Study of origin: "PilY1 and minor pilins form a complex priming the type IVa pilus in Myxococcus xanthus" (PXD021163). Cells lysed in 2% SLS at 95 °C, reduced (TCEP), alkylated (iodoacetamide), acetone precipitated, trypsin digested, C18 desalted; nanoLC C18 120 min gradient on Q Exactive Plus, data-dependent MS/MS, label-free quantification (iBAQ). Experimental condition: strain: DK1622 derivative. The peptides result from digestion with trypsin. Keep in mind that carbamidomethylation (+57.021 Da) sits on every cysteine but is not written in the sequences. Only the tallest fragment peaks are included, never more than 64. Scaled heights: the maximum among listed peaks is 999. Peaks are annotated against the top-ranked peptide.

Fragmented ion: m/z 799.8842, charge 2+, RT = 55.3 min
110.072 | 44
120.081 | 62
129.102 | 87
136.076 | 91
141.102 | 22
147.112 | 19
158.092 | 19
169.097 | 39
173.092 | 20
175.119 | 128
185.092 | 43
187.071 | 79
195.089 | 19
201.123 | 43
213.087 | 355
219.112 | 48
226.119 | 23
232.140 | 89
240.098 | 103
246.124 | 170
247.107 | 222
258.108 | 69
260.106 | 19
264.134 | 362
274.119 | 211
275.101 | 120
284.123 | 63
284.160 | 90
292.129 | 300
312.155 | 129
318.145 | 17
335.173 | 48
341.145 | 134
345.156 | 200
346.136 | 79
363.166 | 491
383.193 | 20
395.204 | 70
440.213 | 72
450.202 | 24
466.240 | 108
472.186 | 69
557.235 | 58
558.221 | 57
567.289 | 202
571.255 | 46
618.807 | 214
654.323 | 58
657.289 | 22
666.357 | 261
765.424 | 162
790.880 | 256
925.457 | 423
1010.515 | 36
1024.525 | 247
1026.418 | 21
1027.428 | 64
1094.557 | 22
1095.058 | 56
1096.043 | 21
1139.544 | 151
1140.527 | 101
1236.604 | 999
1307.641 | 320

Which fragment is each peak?
175.119 y1+, 232.140 y2+, 395.204 y3+, 466.240 y4+, 567.289 y5+, 666.357 y6+, 765.424 y7+, 925.457 y8+, 1024.525 y9+, 1139.544 y10+, 1236.604 y11+, 618.807 y11++, 1307.641 y12+, 654.323 y12++, 292.129 b2+, 363.166 b3+, 158.092 y1-NH3+, 274.119 b2-H2O+, 275.101 b2-NH3+, 345.156 b3-H2O+, 346.136 b3-NH3+, 557.235 b5-H2O+, 558.221 b5-NH3+, 657.289 b6-NH3+, 264.134 a2+, 335.173 a3+, 790.880 precursor-H2O++, 141.102 int(AP-CO), 169.097 int(AP), 173.092 int(TA), 185.092 int(PD-CO), 201.123 int(VT), 213.087 int(PD), 260.106 int(VC), 284.123 int(APD), 312.155 int(PDV), 383.193 int(APDV), 472.186 int(PDVC), 571.255 int(PDVCV), 136.076 Imm-Y

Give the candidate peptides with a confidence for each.
QYAPDVCVVTAYGR, 0.99

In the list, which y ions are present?
y1, y2, y3, y4, y5, y6, y7, y8, y9, y10, y11 and y12.

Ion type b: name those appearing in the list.
b2 and b3.

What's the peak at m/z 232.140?
The ion y2+ gives the peak at m/z 232.140; it corresponds to the last 2 residues (GR), charge 1+.